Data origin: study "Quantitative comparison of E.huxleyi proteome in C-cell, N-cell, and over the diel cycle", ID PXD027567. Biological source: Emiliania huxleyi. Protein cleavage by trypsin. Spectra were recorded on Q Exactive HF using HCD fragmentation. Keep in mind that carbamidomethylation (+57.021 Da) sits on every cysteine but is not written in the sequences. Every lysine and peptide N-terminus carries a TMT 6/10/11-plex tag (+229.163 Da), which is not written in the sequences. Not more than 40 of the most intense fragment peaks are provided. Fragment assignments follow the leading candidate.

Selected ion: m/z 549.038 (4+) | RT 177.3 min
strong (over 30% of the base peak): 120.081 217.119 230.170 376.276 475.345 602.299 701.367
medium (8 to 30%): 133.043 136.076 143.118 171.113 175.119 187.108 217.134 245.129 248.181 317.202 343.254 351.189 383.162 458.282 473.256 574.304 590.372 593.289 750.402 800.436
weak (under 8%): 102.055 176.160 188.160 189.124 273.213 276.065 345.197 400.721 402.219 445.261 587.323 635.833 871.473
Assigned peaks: 376.276 [y1 +K], 475.345 [y2 +V], 590.372 [y3 +D], 750.402 [y4 +C], 345.197 [b1 +D], 402.219 [b2 +G], 473.256 [b3 +A], 602.299 [b4 +E], 701.367 [b5 +V], 800.436 [b6 +V], 871.473 [b7 +A], 317.202 [a1], 445.261 [a3], 574.304 [a4], 143.118 [VA-CO internal], 171.113 [VA internal], 217.134 [PF-CO internal], 245.129 [PF internal], 276.065 [CD internal], 102.055 [imm(E)], 120.081 [imm(F)], 133.043 [imm(C(cam))], 230.170 [cleaved tag]
Best hit: DGAEVVAVNDPFCDVK (99%)
Modifications: only the fixed ones; Elemental formula: C90[13C]8H155N21[15N]2O31S; Calculated monoisotopic mass: 2192.1189 Da; Bonds covered: 11 of 15; Source protein: Glyceraldehyde 3-phosphate dehydrogenase (EMIHUDRAFT_437834, R1DPS6); Location: 24-39; Precursor neutral mass: 2192.123 Da; Order taken from the database: V8-F12